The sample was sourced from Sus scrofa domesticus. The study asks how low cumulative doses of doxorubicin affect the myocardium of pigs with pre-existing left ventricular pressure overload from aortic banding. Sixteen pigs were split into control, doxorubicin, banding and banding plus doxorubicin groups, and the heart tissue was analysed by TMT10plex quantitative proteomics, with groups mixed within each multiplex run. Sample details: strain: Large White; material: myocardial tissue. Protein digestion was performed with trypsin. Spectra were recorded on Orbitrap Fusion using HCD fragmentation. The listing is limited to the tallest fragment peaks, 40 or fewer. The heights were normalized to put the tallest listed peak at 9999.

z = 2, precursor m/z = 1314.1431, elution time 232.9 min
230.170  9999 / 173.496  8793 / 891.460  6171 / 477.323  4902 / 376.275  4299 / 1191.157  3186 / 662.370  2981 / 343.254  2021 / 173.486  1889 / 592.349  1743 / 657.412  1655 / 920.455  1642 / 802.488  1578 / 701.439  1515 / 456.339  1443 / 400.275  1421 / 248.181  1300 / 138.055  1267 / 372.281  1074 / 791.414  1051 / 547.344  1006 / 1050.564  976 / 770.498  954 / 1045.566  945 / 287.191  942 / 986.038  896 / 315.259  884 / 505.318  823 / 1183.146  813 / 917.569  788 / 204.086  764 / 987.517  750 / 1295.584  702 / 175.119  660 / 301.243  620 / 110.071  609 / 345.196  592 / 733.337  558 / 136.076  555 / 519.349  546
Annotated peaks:
ion	m/z
y1+ +K[TMT6plex]	376.275
y2+ +T	477.323
y3+ +D	592.349
y6+ +PSD	891.460
b1+ +[TMT6plex]-G	287.191
b2+ +L	400.275
b3+ +F	547.344
b4+ +D	662.370
b5+ +E	791.414
b6+ +E	920.455
a2+	372.281
a3+	519.349
intact tag	230.170
Likeliest peptide: [TMT6plex]-GLFDEEMNEILTDPSDDTK[TMT6plex]
How sure: 0.99
PTMs: a TMT 6/10/11-plex tag on the N-terminus and a TMT 6/10/11-plex tag on K19 | Calculated monoisotopic mass: 2626.2726 Da | Explained intensity: 50% | Bond coverage: 10 of 18 | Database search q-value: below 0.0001 | Observed mass: 2626.272 Da | Order not shown by the fragments: M7-D13, P14-D16